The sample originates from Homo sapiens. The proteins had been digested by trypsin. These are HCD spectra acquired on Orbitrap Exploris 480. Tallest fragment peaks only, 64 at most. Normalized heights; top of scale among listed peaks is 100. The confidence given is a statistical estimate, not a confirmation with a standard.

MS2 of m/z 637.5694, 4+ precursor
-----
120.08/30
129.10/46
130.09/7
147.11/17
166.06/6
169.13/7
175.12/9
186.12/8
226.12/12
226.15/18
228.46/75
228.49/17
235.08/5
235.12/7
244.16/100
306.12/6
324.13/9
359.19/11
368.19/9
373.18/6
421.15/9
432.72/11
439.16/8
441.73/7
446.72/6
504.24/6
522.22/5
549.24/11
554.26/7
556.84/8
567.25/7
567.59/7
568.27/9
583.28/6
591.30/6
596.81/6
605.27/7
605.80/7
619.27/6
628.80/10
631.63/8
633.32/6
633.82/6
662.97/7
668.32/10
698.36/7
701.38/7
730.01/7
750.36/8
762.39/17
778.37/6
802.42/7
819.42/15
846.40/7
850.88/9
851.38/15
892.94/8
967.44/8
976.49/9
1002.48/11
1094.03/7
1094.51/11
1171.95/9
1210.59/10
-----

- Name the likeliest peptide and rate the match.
  1. EGHDKPVFNGAGKPHSSTSSPSVPK (99%)

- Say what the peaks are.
  147.11 [y(1)], 244.16 [y(2)], 701.38 [y(7)], 802.42 [y(8)], 976.49 [y(10)], 1210.59 [y(12)], 605.80 [y(12)++], 698.36 [y(14)++], 762.39 [y(16)++], 819.42 [y(17)++], 892.94 [y(18)++], 324.13 [b(3)], 439.16 [b(4)], 567.25 [b(5)], 605.27 [b(12)++], 967.44 [b(19)++], 129.10 [y(1)-H2O], 130.09 [y(1)-NH3], 226.15 [y(2)-H2O], 306.12 [b(3)-H2O], 421.15 [b(4)-H2O], 549.24 [b(5)-H2O], 373.18 [b(7)-H2O++], 446.72 [b(8)-H2O++], 504.24 [b(9)-NH3++], 568.27 [b(11)-NH3++], 1002.48 [b(20)-NH3++], 1094.03 [b(22)-H2O++], 1094.51 [b(22)-NH3++], 633.32 [p-NH3++++], 186.12 [internal-GK], 235.12 [internal-PH], 120.08 [imm. F]